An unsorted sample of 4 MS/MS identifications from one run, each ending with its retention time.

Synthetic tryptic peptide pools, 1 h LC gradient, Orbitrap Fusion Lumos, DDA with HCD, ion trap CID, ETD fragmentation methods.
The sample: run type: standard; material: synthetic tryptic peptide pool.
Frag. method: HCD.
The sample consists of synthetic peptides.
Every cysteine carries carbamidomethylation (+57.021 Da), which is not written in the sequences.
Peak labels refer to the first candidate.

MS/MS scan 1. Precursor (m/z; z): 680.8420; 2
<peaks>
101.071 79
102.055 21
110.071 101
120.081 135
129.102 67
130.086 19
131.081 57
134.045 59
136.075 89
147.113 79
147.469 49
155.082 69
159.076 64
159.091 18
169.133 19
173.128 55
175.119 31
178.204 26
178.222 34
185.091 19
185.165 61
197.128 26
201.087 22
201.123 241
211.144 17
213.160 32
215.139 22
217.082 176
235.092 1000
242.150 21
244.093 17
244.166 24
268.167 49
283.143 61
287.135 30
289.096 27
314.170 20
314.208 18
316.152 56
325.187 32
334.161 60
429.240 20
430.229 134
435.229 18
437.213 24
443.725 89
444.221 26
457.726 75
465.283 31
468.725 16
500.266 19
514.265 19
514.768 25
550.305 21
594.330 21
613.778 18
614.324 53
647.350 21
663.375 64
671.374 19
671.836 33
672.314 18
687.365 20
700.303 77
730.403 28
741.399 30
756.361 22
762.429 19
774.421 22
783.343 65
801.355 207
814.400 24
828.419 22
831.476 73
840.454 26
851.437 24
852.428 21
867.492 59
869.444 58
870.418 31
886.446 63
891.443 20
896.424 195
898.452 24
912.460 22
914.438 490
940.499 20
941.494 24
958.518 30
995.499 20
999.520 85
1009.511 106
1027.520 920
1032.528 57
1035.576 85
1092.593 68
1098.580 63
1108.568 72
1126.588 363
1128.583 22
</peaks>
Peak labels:
ion	m/z
imm. Q	101.071
imm. E	102.055
imm. H	110.071
imm. F	120.081
a2	131.081
y1	134.045
b2	159.076
internal-VT-CO	173.128
internal-LV-CO	185.165
internal-TL-H2O	197.128
internal-VT	201.123
internal-LV	213.160
internal-TL	215.139
y2-H2O	217.082
y2	235.092
b3	287.135
internal-LVT	314.208
y3-H2O	316.152
y3	334.161
y4-H2O	429.240
b8^2+	457.726
internal-HTLL	465.283
b9^2+	514.265
b11^2+	614.324
parent-H2O^2+	671.836
a6	672.314
b6	700.303
b7-H2O	783.343
b7	801.355
a8	886.446
b8-H2O	896.424
b8	914.438
a9	999.520
b9-H2O	1009.511
b9	1027.520
a10	1098.580
b10-H2O	1108.568
b10	1126.588
Plausible peptides:
1. SAQFEHTLLVTD (high)
RT (min): 37.3

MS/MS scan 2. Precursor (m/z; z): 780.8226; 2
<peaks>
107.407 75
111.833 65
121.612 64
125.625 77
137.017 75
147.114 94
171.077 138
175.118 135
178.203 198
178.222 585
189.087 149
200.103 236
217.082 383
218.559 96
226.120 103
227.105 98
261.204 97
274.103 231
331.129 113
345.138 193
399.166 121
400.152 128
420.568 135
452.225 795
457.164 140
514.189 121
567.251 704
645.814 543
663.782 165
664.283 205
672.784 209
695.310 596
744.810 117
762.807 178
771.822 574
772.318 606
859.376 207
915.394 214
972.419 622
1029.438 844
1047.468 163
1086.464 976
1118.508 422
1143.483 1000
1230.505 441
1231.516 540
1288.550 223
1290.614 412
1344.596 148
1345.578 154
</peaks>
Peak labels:
ion	m/z
y1	175.118
a2	189.087
b2	217.082
b3	274.103
b4	331.129
b5-H2O	400.152
y4	452.225
b6-H2O	457.164
b7-H2O	514.189
y5	567.251
y15-H2O^2+	663.782
y15-H2O^2+ M+1	664.283
y15^2+	672.784
y6	695.310
parent-H2O^2+	771.822
parent-NH3^2+	772.318
y8	915.394
y9	972.419
y10	1029.438
y11	1086.464
y12	1143.483
y13	1230.505
y13 M+1	1231.516
Plausible peptides:
1. TDGGSGGGGGYQDGGYR (high)
RT (min): 16.7

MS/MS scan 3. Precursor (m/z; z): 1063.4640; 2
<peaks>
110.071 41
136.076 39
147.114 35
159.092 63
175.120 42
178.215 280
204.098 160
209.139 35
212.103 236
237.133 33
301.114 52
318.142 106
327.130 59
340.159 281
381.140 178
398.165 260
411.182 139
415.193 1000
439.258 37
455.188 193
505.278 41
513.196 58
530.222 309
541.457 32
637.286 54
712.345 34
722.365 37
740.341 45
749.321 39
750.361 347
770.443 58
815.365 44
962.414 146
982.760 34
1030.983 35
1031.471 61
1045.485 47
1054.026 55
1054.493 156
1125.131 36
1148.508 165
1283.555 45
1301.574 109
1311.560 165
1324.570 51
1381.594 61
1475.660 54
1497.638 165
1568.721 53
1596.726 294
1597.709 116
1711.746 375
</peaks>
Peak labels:
ion	m/z
imm. H	110.071
imm. Y	136.076
imm. W	159.092
y2	204.098
internal-PN	212.103
y3-NH3	301.114
y3	318.142
internal-DPN	327.130
internal-PNQ	340.159
y4-NH3	398.165
b3	411.182
y4	415.193
internal-DPNQ	455.188
y5-NH3	513.196
y5	530.222
b5	637.286
a6	722.365
b12^2+	749.321
b6	750.361
y7	815.365
b10	1148.508
b11	1311.560
b12	1497.638
a13	1568.721
b13	1596.726
b13 M+1	1597.709
b14	1711.746
Plausible peptides:
1. LCHPELPDGEYWVDPNQG (fairly high)
RT (min): 40.7

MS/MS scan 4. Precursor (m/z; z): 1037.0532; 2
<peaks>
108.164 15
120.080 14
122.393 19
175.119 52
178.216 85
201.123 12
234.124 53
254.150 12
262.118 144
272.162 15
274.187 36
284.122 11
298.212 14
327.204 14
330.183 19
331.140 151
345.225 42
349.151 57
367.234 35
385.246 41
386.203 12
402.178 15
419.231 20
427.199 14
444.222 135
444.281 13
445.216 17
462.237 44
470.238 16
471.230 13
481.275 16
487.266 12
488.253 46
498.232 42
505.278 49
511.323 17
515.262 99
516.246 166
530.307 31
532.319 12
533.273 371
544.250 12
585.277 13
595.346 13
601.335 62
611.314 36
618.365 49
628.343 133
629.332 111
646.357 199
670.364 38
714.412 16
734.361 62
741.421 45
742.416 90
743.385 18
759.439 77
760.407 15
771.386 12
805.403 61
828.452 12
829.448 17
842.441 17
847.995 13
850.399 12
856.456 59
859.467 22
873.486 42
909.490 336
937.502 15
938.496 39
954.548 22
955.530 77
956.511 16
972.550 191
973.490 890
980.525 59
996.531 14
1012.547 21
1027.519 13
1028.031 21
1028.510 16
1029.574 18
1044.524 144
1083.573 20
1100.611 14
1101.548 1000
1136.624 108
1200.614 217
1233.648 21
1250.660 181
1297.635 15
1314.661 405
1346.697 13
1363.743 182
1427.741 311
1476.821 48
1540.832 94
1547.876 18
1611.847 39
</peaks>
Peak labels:
ion	m/z
imm. F	120.080
y1	175.119
internal-SL	201.123
a2	234.124
internal-SLA-H2O	254.150
b2	262.118
internal-SLA	272.162
y2	274.187
internal-LAI	298.212
internal-LNV	327.204
b3-H2O	331.140
y3	345.225
b3	349.151
internal-SLAI	385.246
internal-FSLA	419.231
b4-H2O	444.222
b4-NH3	445.216
b4	462.237
a5	505.278
b5-H2O	515.262
b5-NH3	516.246
y5	530.307
b5	533.273
a6	618.365
b6-H2O	628.343
b6-NH3	629.332
b6	646.357
y7-CH4SO	670.364
y7	734.361
b7-H2O	741.421
b7-NH3	742.416
b7	759.439
y8	805.403
b8-NH3	856.456
b8	873.486
y10-CH4SO	909.490
b9-H2O	954.548
b9-NH3	955.530
b9	972.550
y10	973.490
y11-CH4SO	980.525
b10-NH3	1012.547
parent-H2O^2+	1028.031
b10	1029.574
y11	1044.524
b11-NH3	1083.573
b11	1100.611
y12	1101.548
y13-CH4SO	1136.624
y13	1200.614
y14-CH4SO	1250.660
y14-NH3	1297.635
y14	1314.661
y15-CH4SO	1363.743
y15	1427.741
y16-CH4SO	1476.821
y16	1540.832
y17-CH4SO	1547.876
y17	1611.847
Plausible peptides:
1. NFSLAILNVGAPAAGM[+15.9949]NAAVR (high)
RT (min): 50.1